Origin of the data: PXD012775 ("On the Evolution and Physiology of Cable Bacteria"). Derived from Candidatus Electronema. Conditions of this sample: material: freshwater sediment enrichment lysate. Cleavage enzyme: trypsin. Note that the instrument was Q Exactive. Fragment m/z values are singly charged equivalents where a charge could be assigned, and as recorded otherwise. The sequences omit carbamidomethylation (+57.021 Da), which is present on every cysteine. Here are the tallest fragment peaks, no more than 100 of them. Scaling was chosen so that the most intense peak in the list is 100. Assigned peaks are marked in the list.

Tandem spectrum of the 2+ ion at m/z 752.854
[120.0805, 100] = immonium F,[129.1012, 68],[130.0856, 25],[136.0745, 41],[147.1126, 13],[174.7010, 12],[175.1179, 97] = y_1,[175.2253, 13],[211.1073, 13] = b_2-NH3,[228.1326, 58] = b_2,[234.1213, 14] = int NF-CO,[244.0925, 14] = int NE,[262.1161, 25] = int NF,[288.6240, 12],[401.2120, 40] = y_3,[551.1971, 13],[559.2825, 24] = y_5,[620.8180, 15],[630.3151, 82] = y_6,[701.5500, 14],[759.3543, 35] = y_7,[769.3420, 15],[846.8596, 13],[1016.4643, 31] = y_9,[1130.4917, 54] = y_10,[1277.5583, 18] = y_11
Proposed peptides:
  INFNEQEASAPER - near certain
Intensity explained: 70%; Cleavage: one end was not made by the enzyme